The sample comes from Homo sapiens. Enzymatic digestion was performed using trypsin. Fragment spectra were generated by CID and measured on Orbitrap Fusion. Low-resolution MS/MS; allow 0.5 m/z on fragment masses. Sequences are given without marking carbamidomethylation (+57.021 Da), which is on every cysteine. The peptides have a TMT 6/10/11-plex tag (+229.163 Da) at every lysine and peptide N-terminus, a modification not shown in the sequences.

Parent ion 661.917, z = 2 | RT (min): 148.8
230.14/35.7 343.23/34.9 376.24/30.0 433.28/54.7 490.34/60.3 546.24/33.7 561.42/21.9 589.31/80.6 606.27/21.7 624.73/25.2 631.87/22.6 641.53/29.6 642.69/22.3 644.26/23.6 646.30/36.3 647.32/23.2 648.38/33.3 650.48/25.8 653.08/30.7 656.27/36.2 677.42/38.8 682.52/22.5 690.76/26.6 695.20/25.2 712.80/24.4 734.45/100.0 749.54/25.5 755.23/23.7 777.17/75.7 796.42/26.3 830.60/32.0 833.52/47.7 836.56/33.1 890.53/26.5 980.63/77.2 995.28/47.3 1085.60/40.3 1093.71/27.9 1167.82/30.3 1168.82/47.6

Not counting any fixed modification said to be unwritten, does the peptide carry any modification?
None.

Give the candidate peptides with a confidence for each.
LFVGMLGK
Est. probability: 99%

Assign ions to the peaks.
343.23	b1
376.24	y1
433.28	y2
490.34	b2
546.24	y3
561.42	a3
589.31	b3
646.30	b4
653.08	prec-H2O++
677.42	y4
734.45	y5
833.52	y6
890.53	b6
980.63	y7

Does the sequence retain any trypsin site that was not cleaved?
There are none.